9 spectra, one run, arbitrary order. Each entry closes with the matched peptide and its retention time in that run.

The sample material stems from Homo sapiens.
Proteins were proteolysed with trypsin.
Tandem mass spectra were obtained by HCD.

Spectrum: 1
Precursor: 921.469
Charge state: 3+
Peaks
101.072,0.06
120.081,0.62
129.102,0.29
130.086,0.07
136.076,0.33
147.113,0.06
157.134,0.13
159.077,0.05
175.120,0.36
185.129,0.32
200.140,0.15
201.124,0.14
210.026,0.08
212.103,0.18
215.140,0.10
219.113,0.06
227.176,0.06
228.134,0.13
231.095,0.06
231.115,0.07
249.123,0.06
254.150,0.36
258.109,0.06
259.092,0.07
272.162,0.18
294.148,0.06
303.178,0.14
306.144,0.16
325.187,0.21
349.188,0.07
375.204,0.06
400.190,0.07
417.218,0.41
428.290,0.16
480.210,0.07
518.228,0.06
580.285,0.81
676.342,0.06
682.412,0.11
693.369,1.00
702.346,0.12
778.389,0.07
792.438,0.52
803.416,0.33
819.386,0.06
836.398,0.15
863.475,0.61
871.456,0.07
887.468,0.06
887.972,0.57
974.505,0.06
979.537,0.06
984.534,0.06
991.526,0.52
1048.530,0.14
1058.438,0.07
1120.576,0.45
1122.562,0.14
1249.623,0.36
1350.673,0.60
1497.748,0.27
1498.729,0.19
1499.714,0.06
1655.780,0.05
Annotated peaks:
101.072 → Imm-Q
120.081 → Imm-F
136.076 → Imm-Y
157.134 → int LA-28
159.077 → int AS
175.120 → y1
185.129 → int LA
215.140 → int TI
219.113 → int AF
231.115 → int FT-18
249.123 → int FT
254.150 → int LAS-18
258.109 → int EQ
259.092 → int EE
272.162 → int LAS
303.178 → y2
306.144 → int SAF
400.190 → y3-17
417.218 → y3
580.285 → y4
676.342 → y5-17
693.369 → y5
792.438 → y6
863.475 → y7
974.505 → y8-17
991.526 → y8
1120.576 → y9
1249.623 → y10
1350.673 → y11
1497.748 → y12
Candidate: C(+57.02)KTIYEKLASAFTEEQAVLYNQR [95%]
Eluted at 80.8 min

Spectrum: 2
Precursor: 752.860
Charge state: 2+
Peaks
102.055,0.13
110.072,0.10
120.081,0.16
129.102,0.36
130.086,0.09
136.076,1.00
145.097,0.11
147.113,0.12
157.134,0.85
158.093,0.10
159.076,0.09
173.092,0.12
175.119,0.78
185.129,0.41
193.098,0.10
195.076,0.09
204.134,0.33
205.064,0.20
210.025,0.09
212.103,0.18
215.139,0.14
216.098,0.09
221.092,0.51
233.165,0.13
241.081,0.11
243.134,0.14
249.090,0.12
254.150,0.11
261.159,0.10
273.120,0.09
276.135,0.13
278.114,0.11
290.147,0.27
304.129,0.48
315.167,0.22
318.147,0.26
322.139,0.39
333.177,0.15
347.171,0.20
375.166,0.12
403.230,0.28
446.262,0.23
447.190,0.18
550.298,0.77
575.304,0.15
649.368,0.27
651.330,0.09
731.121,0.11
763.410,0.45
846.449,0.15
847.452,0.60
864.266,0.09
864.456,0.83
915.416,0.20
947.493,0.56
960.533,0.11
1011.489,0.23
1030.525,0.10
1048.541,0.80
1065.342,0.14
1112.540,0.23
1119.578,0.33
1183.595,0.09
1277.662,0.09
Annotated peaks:
120.081 → Imm-F
136.076 → Imm-Y
145.097 → int TA-28
158.093 → y1-17
159.076 → int GT
173.092 → int TA
175.119 → y1
193.098 → a2
216.098 → int TN
221.092 → b2
233.165 → int FL-28
249.090 → int TM(+15.99)
261.159 → int FL
273.120 → y2-17
290.147 → y2
304.129 → b3-18
315.167 → int TNV
322.139 → b3
375.166 → b4-18
403.230 → y3
550.298 → y4
649.368 → y5
763.410 → y6
846.449 → y7-18
864.456 → y7
947.493 → y8-64
1011.489 → y8
1048.541 → y9-64
1112.540 → y9
1119.578 → y10-64
Candidate: YGTATM(+15.99)TNVFLDR [99%]
Eluted at 52.2 min

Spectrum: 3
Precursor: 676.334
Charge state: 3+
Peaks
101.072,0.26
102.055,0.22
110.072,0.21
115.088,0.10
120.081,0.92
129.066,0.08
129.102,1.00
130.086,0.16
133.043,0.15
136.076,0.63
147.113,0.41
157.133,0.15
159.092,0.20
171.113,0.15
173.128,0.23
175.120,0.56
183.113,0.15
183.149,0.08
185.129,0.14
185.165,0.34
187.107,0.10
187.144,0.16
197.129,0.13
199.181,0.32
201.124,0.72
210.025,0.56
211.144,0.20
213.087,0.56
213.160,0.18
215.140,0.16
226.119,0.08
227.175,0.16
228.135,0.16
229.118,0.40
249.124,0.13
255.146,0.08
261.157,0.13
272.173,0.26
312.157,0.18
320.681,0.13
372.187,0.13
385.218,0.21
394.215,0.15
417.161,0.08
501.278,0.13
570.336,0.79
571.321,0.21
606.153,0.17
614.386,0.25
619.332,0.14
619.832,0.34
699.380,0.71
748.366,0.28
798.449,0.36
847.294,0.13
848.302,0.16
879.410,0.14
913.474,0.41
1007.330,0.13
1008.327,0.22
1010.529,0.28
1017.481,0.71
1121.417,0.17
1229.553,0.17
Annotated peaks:
101.072 → Imm-Q
102.055 → Imm-E
120.081 → Imm-F
159.092 → Imm-W
175.120 → y1
201.124 → a2
229.118 → b2
255.146 → y2-17
272.173 → y2
312.157 → int PDV
385.218 → b3
570.336 → y5
699.380 → y6
798.449 → y7
913.474 → y8
1010.529 → y9
1017.481 → b8
1229.553 → b10
Candidate: LDRWPFSDPDVEGQLPR [90%]
Eluted at 104.0 min

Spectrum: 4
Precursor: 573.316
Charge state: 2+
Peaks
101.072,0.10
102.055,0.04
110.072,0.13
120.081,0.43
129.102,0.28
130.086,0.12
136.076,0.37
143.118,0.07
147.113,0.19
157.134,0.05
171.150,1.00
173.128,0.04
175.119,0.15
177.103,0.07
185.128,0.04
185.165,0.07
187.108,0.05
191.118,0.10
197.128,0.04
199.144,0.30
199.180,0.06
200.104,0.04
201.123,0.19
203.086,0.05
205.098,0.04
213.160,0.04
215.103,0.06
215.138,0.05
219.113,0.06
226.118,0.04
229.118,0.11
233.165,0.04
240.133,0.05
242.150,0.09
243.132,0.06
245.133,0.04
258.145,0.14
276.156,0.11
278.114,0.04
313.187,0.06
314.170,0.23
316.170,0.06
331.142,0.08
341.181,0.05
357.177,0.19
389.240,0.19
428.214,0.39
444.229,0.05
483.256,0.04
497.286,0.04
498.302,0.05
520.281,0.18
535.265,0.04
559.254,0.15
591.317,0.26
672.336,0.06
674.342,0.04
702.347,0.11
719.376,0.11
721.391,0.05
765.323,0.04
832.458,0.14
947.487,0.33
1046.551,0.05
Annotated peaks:
101.072 → Imm-Q
102.055 → Imm-E
129.102 → y1-18
130.086 → y1-17
147.113 → y1
171.150 → a2
187.108 → int VD-28
199.144 → b2
200.104 → int QA
201.123 → int DL-28
203.086 → int AM
215.103 → int VD
215.138 → int LE-28
229.118 → int DL
242.150 → int LQ
243.132 → int LE
245.133 → int ML
258.145 → y2-18
276.156 → y2
313.187 → int LQA
314.170 → b3
316.170 → int AML
331.142 → int QAM
357.177 → int DLQ
389.240 → y3
428.214 → int DLQA
444.229 → int LQAM
520.281 → y4
591.317 → y5
702.347 → y6-17
719.376 → y6
832.458 → y7
947.487 → y8
1046.551 → y9
Candidate: VVDLQAMLEK [99%]
Eluted at 85.2 min

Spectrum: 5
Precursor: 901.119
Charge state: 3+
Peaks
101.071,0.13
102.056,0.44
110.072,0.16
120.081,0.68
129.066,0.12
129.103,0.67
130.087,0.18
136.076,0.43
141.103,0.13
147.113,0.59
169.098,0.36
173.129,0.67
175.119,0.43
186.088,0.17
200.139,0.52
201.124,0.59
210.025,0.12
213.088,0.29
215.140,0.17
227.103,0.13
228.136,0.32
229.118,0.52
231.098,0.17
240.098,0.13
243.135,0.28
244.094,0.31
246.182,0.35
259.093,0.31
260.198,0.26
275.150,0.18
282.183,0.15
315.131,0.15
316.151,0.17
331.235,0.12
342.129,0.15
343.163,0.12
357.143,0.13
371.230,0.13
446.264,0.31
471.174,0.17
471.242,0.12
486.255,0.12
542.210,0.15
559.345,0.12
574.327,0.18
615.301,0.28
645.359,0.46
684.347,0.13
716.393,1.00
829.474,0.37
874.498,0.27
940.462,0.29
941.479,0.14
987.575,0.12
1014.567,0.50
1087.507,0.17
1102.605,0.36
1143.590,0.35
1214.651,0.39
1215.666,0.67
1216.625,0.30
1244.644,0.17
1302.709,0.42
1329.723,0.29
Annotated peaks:
101.071 → Imm-Q
102.056 → a1
129.103 → y1-18
130.087 → y1-17
147.113 → y1
213.088 → b2-18
231.098 → b2
260.198 → y2
315.131 → int EGQ
331.235 → y3
342.129 → b3-18
371.230 → int EIK
471.174 → b4-18
486.255 → int EIKD
574.327 → y5
645.359 → y6
716.393 → y7
829.474 → y8
940.462 → b8-18
1014.567 → y10
1087.507 → b9
1143.590 → y11
1244.644 → y12
Candidate: ETEEIKDLEEQLTEGQIAANEALK [99%]
Eluted at 142.1 min

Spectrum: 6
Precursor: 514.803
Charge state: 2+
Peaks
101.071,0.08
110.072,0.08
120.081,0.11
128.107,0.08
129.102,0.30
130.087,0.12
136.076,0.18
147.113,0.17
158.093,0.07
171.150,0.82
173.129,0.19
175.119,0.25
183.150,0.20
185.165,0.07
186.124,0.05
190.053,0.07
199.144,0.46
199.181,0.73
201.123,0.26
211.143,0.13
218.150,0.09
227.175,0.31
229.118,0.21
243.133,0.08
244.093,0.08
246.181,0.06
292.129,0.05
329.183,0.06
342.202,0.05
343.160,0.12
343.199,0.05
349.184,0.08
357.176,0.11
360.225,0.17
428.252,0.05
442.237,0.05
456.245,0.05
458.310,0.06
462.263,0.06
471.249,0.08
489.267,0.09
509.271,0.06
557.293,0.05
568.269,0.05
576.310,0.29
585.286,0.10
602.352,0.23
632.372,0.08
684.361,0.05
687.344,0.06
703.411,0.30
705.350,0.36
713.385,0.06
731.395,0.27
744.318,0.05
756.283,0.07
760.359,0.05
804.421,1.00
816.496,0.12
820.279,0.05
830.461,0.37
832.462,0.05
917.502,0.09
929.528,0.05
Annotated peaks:
129.102 → y1-18
130.087 → y1-17
147.113 → y1
171.150 → a2
199.144 → b2
246.181 → y2
342.202 → int VEL
343.160 → int ENV
343.199 → y3-17
357.176 → int LEN
360.225 → y3
456.245 → int LENV
489.267 → y4
602.352 → y5
713.385 → y6-18
731.395 → y6
830.461 → y7
929.528 → y8
Candidate: VVVELENVK [99%]
Eluted at 37.1 min

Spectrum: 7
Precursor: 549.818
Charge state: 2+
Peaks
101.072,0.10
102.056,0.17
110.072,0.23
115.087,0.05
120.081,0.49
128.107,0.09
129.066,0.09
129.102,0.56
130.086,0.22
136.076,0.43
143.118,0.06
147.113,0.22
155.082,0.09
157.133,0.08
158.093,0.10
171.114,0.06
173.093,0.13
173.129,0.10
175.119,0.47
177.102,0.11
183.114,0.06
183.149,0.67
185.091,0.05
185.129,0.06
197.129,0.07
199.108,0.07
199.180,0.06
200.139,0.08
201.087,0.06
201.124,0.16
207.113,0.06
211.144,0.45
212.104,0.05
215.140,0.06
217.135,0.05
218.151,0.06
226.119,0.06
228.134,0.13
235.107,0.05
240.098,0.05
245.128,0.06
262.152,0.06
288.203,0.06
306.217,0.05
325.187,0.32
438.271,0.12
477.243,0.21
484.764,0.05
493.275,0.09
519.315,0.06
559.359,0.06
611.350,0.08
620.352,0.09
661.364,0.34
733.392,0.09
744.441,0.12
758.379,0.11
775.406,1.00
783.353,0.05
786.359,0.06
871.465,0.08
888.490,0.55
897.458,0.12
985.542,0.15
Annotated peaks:
101.072 → Imm-Q
157.133 → int LA-28
158.093 → y1-17
175.119 → y1
183.149 → a2
185.129 → int LA
200.139 → int LN-28
211.144 → b2
228.134 → int LN
245.128 → y2-17
262.152 → y2
306.217 → b3-18
325.187 → int PLN
438.271 → b4
477.243 → y4
484.764 → y9-17(2+)
493.275 → y9(2+)
661.364 → y6
758.379 → y7-17
775.406 → y7
871.465 → y8-17
888.490 → y8
985.542 → y9
Candidate: LPLNLASQSR [99%]
Eluted at 38.9 min

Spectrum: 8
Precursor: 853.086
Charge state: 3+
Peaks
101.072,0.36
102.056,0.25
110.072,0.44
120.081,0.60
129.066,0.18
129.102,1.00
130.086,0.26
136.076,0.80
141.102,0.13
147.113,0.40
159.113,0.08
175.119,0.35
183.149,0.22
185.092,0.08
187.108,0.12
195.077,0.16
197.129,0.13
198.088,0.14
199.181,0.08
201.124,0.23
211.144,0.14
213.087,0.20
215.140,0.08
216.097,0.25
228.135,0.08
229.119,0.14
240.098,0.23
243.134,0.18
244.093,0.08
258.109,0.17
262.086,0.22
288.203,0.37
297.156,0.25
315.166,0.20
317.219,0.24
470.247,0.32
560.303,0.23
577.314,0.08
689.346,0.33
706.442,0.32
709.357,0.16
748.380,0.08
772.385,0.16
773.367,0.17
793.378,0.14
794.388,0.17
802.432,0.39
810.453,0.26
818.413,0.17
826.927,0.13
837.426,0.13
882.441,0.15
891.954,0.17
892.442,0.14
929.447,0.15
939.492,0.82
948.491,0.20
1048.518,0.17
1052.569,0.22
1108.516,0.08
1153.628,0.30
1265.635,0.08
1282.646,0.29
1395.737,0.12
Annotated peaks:
101.072 → Imm-Q
102.056 → Imm-E
110.072 → Imm-H
129.102 → y1-18
130.086 → y1-17
147.113 → y1
159.113 → y3(2+)
187.108 → b2
297.156 → b3-18
315.166 → b3
317.219 → y3
470.247 → y8(2+)
560.303 → y5
577.314 → y10(2+)
689.346 → y6
802.432 → y7
818.413 → y14-17(2+)
826.927 → y14(2+)
882.441 → y15-18(2+)
939.492 → y8
1048.518 → y18(2+)
1052.569 → y9
1153.628 → y10
1265.635 → y11-17
1282.646 → y11
1395.737 → y12
Candidate: VSQM(+15.99)NSLEQELETIHLENEGLK [99%]
Eluted at 110.3 min

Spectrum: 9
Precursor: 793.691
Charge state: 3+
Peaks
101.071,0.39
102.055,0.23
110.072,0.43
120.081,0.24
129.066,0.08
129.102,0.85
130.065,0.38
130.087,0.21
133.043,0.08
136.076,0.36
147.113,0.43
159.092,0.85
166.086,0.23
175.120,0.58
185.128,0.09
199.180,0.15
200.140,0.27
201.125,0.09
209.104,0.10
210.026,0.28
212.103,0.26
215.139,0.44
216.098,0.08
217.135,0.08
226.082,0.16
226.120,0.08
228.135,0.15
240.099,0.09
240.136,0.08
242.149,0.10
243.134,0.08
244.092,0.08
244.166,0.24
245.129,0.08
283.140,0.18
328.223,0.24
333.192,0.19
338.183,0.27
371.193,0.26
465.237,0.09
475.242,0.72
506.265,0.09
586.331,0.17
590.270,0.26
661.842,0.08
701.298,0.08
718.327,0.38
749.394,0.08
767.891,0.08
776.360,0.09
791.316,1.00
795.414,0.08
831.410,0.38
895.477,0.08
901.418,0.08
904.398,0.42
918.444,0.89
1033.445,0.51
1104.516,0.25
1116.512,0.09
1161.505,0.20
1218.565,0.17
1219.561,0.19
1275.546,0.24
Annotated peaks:
101.071 → Imm-Q
102.055 → Imm-E
110.072 → Imm-H
136.076 → Imm-Y
159.092 → Imm-W
175.120 → y1
201.125 → int SL
215.139 → int LE-28
216.098 → int QD-28
242.149 → int LQ
243.134 → int LE
244.092 → int QD
338.183 → y2
371.193 → int LEQ
475.242 → y3
590.270 → y4
701.298 → y5-17
718.327 → y5
791.316 → b7
831.410 → y6
901.418 → y7-17
904.398 → b8
918.444 → y7
1033.445 → b9
1104.516 → y8
1161.505 → b10
1218.565 → y9
1219.561 → y9 13C
1275.546 → b11
Candidate: SERDTSDLEQNWSLQDHYR [99%]
Eluted at 47.8 min